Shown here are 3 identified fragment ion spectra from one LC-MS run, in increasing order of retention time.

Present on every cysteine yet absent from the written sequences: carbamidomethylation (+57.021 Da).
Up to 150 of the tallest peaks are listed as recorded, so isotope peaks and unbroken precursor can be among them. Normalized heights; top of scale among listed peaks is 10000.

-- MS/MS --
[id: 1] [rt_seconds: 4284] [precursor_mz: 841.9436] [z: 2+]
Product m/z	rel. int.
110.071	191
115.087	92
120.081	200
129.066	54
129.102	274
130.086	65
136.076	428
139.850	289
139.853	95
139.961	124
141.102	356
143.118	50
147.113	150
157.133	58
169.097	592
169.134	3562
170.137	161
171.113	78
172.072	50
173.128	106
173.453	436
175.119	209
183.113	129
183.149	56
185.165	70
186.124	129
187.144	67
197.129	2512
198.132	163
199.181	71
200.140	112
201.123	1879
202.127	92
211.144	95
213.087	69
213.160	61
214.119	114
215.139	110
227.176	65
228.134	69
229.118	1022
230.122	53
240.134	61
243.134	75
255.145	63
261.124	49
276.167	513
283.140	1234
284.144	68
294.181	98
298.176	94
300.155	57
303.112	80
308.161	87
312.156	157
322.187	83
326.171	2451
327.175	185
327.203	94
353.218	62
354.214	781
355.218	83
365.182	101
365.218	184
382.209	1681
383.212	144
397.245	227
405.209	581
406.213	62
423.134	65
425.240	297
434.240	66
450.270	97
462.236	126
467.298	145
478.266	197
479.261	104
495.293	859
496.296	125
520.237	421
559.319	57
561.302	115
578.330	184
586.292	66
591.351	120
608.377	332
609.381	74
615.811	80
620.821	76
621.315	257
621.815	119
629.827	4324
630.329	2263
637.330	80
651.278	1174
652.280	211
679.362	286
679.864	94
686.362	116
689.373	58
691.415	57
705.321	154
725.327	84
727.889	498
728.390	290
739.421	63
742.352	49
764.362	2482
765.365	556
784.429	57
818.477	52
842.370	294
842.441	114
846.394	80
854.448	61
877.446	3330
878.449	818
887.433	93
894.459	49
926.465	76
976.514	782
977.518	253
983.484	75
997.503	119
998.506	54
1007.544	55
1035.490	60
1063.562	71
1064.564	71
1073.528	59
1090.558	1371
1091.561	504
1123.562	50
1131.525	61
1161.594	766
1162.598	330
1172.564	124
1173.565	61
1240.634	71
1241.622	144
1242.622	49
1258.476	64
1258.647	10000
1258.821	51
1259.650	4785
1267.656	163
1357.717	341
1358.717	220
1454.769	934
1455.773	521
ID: DIPVPANVIIMDETR 99%
Protein: Large ribosomal subunit protein bL25 (rplY, A0AA86AL29)
Fragment assignments:
1258.647 → y11
1259.650 → y11 isotope
629.827 → y11++
169.134 → int PV-CO
877.446 → y7
197.129 → int PV
764.362 → y6
326.171 → b3
630.329 → y11++ isotope
201.123 → a2
382.209 → int VPAN
1090.558 → y9
283.140 → int PAN
651.278 → y5
229.118 → b2
1454.769 → y13
495.293 → int PANVI
878.449 → y7 isotope
976.514 → y8
1161.594 → y10
169.097 → int PA
405.209 → y3
765.365 → y6 isotope
1455.773 → y13 isotope
276.167 → y2
1091.561 → y9 isotope
727.889 → y13++
520.237 → y4
141.102 → int PA-CO
1357.717 → y12
608.377 → int PANVII
1162.598 → y10 isotope
425.240 → b4
728.390 → y13++ isotope
679.362 → y12++
621.315 → y11-NH3++
977.518 → y8 isotope
397.245 → a4
1358.717 → y12 isotope
652.280 → y5 isotope
175.119 → y1
327.175 → b3 isotope
578.330 → int PVPANV
365.218 → int PVPA
198.132 → int PV isotope
170.137 → int PV-CO isotope
383.212 → int VPAN isotope
1241.622 → y11-NH3
186.124 → int NV-CO
496.296 → int PANVI isotope
621.815 → y11-NH3++ isotope
214.119 → int NV
479.261 → int PVPAN
294.181 → int PVP
211.144 → int IP
679.864 → y12++ isotope
298.176 → a3
327.203 → int NVI
202.127 → a2 isotope
308.161 → b3-H2O
620.821 → y11-H2O++
609.381 → int PANVII isotope
1240.634 → y11-H2O
199.181 → int II-CO
185.165 → int VI-CO
284.144 → int PAN isotope
227.176 → int II
406.213 → y3 isotope
213.160 → int VI
1073.528 → y9-NH3
784.429 → y14++
183.149 → int IP-CO
230.122 → b2 isotope
1242.622 → y11-NH3 isotope

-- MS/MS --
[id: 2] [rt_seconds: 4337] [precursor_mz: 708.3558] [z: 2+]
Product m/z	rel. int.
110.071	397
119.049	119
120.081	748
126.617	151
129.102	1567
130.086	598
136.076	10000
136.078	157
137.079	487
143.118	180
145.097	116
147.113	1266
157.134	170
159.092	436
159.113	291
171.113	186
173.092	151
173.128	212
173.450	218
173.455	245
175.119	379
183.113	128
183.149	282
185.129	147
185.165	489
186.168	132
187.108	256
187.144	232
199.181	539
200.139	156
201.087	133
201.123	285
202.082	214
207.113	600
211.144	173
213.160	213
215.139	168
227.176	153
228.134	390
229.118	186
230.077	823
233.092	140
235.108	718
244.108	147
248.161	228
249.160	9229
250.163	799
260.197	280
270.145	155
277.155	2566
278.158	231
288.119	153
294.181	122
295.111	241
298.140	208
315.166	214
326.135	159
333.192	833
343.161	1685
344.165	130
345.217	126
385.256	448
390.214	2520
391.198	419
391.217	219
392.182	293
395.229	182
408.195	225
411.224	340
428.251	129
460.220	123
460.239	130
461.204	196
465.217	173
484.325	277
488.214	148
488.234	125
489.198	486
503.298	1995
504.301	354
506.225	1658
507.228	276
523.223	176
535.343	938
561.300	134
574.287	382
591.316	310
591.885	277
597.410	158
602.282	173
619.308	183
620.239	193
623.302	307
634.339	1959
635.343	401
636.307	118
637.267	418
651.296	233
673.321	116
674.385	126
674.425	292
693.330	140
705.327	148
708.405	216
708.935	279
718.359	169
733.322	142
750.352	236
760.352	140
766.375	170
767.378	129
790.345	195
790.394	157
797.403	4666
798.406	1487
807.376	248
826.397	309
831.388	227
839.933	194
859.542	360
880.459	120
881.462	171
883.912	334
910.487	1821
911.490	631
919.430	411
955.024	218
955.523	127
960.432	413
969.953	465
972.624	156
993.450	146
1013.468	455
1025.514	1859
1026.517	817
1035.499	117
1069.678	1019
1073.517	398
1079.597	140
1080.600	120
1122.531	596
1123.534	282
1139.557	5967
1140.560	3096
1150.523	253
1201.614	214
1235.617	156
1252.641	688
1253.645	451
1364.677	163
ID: YLNDIYMLGWK 99%
Protein: Ribonucleoside-diphosphate reductase (nrdA, A0AA86AKR6)
Fragment assignments:
136.076 → imm Y
249.160 → a2
1139.557 → y9
797.403 → y6
1140.560 → y9 isotope
277.155 → b2
390.214 → y3
503.298 → y4
634.339 → y5
1025.514 → y8
910.487 → y7
343.161 → int LND
506.225 → b4
129.102 → y1-H2O
798.406 → y6 isotope
147.113 → y1
333.192 → y2
230.077 → int ND
1026.517 → y8 isotope
250.163 → a2 isotope
1252.641 → y10
911.490 → y7 isotope
130.086 → y1-NH3
1122.531 → y9-NH3
137.079 → imm Y isotope
489.198 → b4-NH3
1253.645 → y10 isotope
159.092 → imm W
391.198 → b3
635.343 → y5 isotope
228.134 → int LN
504.301 → y4 isotope
591.316 → a5
392.182 → int DIY
201.123 → int DI-CO
1123.534 → y9-NH3 isotope
507.228 → b4 isotope
295.111 → int YM
278.158 → b2 isotope
408.195 → int IYM
391.217 → y3 isotope
202.082 → int ND-CO
171.113 → int LG
229.118 → int DI
619.308 → b5
143.118 → int LG-CO
523.223 → int DIYM
465.217 → int YMLG
602.282 → b5-NH3
1235.617 → y10-NH3
200.139 → int LN-CO
488.214 → b4-H2O
244.108 → int GW
344.165 → int LND isotope
488.234 → int MLGW
Likely interfering peptide: VSTADTDAYKIEASYDFTK [z=3] - b2 187.108, y2 248.161, y3 395.229, y5 673.321, y6 760.352, y7 831.388, y8 960.432, y9 1073.517, y10 1201.614, y11 1364.677

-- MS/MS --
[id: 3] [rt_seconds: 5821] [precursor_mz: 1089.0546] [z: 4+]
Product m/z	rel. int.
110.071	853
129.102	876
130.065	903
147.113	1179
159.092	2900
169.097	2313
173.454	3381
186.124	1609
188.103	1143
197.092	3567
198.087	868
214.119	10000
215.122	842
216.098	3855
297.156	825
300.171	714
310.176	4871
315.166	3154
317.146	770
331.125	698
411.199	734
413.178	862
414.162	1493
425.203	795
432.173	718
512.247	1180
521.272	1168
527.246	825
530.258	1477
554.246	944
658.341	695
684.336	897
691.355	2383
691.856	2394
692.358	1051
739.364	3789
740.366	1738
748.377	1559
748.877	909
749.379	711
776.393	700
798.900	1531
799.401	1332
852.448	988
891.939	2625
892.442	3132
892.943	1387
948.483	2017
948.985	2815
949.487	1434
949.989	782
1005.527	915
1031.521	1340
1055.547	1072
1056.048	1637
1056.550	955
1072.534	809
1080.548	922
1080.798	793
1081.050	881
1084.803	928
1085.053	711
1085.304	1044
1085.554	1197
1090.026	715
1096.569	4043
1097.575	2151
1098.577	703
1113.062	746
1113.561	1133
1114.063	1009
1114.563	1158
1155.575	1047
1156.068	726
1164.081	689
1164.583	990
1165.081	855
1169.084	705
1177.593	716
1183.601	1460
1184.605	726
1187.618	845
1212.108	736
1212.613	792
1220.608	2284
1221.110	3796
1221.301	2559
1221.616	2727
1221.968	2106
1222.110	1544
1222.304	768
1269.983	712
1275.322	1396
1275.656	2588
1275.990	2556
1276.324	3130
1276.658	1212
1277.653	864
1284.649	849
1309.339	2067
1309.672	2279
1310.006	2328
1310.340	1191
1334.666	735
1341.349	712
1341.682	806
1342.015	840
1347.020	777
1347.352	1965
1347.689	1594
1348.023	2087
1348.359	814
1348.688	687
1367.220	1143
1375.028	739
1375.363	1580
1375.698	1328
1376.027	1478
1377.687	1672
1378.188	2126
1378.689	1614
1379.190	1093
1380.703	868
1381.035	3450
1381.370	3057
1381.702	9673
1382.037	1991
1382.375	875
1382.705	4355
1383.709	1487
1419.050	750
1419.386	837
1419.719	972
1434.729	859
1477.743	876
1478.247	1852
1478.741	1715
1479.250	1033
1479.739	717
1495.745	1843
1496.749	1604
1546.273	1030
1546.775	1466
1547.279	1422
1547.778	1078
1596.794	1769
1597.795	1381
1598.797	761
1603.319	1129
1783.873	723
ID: VNTNTYTEIILHSISNISQDTILWTNPTSPFIGKEDYK 99%
Protein: Glycosyltransferase (SMUL_2555, A0AA86E3G5)
Fragment assignments:
214.119 → b2
1381.702 → y12
310.176 → y2
1382.705 → y12 isotope
1096.569 → y9
216.098 → int NT
1221.110 → b22-NH3++
739.364 → y6
197.092 → b2-NH3
1381.035 → y36+++ isotope
315.166 → b3
892.442 → b16-NH3++
1276.324 → y33+++ 3rd isotope
1381.370 → y36+++ 2nd isotope
159.092 → imm W
948.985 → b17-NH3++
1221.616 → b22-NH3++ isotope
891.939 → y15++
1275.656 → y33+++ isotope
1275.990 → y33+++ 2nd isotope
691.856 → b12-NH3++
691.355 → y12++
1220.608 → y21++
1097.575 → y9 isotope
1378.188 → y24++ isotope
1348.023 → y35+++ 3rd isotope
948.483 → y16++
1347.352 → y35+++ isotope
1478.247 → b26-NH3++
1495.745 → y13
1596.794 → y14
740.366 → y6 isotope
1478.741 → b26-NH3++ isotope
1377.687 → y24++
1056.048 → b19-H2O++
1378.689 → y24++ 2nd isotope
186.124 → a2
1496.749 → y13 isotope
1347.689 → y35+++ 2nd isotope
748.377 → y13++
1222.110 → b22-NH3++ 2nd isotope
798.900 → y14++
1383.709 → y12 2nd isotope
530.258 → b5
1546.775 → y27++ isotope
1183.601 → y10
949.487 → b17-NH3++ isotope
1547.279 → y27++ 2nd isotope
1275.322 → y33+++
892.943 → b16-NH3++ isotope
1597.795 → y14 isotope
799.401 → y14++ isotope
1085.554 → prec-NH3++++ 3rd isotope
512.247 → b5-H2O
147.113 → y1
1114.563 → b20-H2O++ 2nd isotope
188.103 → int NT-CO
1113.561 → b20-H2O++
1379.190 → y24++ 3rd isotope
1547.778 → y27++ 3rd isotope
1055.547 → y18++
692.358 → b12-NH3++ isotope
1085.304 → prec-NH3++++ 2nd isotope
1479.250 → b26-NH3++ 2nd isotope
1546.273 → y27++
1114.063 → b20-H2O++ isotope
1164.583 → b21-H2O++ isotope
852.448 → y7
1056.550 → b19-H2O++ isotope
554.246 → y4
1084.803 → prec-NH3++++
748.877 → y13++ isotope
129.102 → y1-H2O
1477.743 → y26++
198.087 → int NT-H2O
1380.703 → y36+++
1165.081 → b21-H2O++ 2nd isotope
110.071 → imm H
1284.649 → y11
215.122 → b2 isotope
297.156 → b3-H2O
425.203 → y3
949.989 → b17-NH3++ 2nd isotope
1347.020 → y35+++
317.146 → int TNT
1598.797 → y14 2nd isotope
1113.062 → y19++
411.199 → b4-H2O
1184.605 → y10 isotope
432.173 → int SQDT
300.171 → int LW
749.379 → y13++ 2nd isotope
1085.053 → prec-NH3++++ isotope
1098.577 → y9 2nd isotope
331.125 → int SQD
1164.081 → b21-H2O++

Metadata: The study's record names Sulfurospirillum multivorans and Sulfurospirillum cavolei NBRC 109482. Experimental condition: material: cells; extract: crude extract, short SDS gel cleanup. Peptides were generated by digestion with trypsin. Mass spectrometer: Orbitrap Fusion. Fragmentation method: HCD.